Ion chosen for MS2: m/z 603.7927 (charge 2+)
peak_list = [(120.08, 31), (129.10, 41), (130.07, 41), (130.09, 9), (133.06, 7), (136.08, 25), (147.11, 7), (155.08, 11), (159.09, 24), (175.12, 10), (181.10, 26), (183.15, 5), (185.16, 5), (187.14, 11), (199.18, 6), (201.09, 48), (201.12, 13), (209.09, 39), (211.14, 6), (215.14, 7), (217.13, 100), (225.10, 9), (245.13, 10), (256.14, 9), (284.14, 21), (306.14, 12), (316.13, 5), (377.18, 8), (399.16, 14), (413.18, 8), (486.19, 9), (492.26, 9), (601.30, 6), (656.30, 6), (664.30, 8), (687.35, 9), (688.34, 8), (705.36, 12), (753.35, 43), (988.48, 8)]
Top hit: KFDLNSPWEA
Certainty: 0.60
Peak labels:
| m/z | ion |
|---|---|
| 120.08 | immonium F |
| 159.09 | immonium W |
| 201.09 | y2-H2O+ |
| 413.18 | int(PWE) |
| 601.30 | b5-NH3+ |
| 687.35 | b6-H2O+ |
| 688.34 | b6-NH3+ |
| 705.36 | b6+ |
| 988.48 | b8+ |

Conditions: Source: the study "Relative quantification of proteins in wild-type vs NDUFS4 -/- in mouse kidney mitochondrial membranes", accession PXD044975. Taxonomy: Mus musculus. Sample conditions: material: kidney mitochondrial membranes; genotype: wild type; health: healthy; time: age 4-5 weeks. Digestion of the proteins employed trypsin. Acquisition details: instrument Q Exactive HF, fragmentation HCD.